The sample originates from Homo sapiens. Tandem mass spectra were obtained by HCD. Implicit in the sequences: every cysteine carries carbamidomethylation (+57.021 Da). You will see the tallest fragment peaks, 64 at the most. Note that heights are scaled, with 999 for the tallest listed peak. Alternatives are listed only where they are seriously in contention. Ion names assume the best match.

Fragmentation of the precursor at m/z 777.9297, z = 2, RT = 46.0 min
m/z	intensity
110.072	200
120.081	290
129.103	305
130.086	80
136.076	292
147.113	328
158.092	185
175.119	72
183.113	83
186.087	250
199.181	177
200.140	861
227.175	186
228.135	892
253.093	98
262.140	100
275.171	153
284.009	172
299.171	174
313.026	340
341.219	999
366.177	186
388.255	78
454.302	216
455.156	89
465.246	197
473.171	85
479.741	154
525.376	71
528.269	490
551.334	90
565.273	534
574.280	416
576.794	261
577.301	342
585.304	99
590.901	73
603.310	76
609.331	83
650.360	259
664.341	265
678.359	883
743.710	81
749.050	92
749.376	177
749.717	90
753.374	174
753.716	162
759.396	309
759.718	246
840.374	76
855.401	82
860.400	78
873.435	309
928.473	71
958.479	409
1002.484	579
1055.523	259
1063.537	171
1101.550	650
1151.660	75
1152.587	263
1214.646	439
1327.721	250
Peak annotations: 147.11 -> y1 +K; 275.17 -> y2 +Q; 388.26 -> y3 +L; 759.40 -> y6 +DQQ; 873.44 -> y7 +N; 1002.48 -> y8 +E; 1101.55 -> y9 +V; 1214.65 -> y10 +L; 1327.72 -> y11 +L; 228.14 -> b2 +NI; 341.22 -> b3 +L; 454.30 -> b4 +L; 129.10 -> y1-H2O; 130.09 -> y1-NH3; 200.14 -> a2
Possible identities:
* NILLVENDQQLQK, almost certain, 99%
PTMs: none; Elemental formula: C67H115N19O23; Precursor mass error: +2.3 ppm; Share of listed intensity explained: 40%; Source protein: Long-chain-fatty-acid--CoA ligase ACSBG2 (ACSBG2, Q5FVE4); Position in protein: 154-166; Measured neutral mass: 1553.845 Da; Stretches of unproven order: N1-I2, D8-Q10